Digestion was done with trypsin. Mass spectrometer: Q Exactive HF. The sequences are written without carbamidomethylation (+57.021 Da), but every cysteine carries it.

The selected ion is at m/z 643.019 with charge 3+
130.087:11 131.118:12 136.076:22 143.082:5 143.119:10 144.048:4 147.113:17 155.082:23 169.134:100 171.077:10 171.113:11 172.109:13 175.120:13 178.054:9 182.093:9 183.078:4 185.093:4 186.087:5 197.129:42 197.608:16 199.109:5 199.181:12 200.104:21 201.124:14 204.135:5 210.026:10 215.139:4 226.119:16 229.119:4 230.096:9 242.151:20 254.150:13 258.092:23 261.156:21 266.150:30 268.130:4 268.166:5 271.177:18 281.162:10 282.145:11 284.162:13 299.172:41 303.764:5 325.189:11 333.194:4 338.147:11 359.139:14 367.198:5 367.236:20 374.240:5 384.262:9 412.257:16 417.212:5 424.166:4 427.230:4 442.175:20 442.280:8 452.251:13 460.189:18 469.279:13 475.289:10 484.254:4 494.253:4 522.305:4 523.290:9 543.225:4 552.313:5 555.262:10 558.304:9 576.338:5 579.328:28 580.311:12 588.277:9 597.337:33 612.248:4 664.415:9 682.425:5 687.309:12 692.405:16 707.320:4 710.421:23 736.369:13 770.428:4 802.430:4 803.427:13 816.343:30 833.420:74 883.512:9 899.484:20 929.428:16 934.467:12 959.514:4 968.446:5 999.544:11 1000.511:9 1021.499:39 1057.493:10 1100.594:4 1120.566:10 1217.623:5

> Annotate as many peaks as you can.
y1 = 147.113 | y2 = 261.156 | y3 = 374.240 | y4 = 475.289 | y5 = 576.338 | y6 = 736.369 | y7 = 833.420 | y7++ = 417.212 | y8 = 934.467 | y9 = 1021.499 | y10 = 1120.566 | y11 = 1217.623 | b2 = 200.104 | b3 = 299.172 | b4 = 412.257 | b5 = 469.279 | b7 = 597.337 | b8 = 710.421 | y1-NH3 = 130.087 | b2-H2O = 182.093 | b2-NH3 = 183.078 | b3-H2O = 281.162 | b3-NH3 = 282.145 | b5-NH3 = 452.251 | b6-H2O = 522.305 | b6-NH3 = 523.290 | b7-H2O = 579.328 | b7-NH3 = 580.311 | b8-H2O = 692.405 | a2 = 172.109 | a3 = 271.177 | a4 = 384.262 | a8 = 682.425 | GAG internal = 186.087 | LGA internal = 242.151 | PVS-H2O internal = 266.150 | GLP internal = 268.166 | PVS internal = 284.162 | TPC internal = 359.139 | GLPV internal = 367.236 | TPCT internal = 460.189

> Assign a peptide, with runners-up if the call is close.
QAVLGAGLPVSTPCTTINK
Certainty: 99%
Likely co-fragmented peptide: GRDTEAGELVPGVAELEGK [z=3] - y2 = 204.135 | b7 = 687.309 | y8 = 802.430 | y9 = 899.484 | b9 = 929.428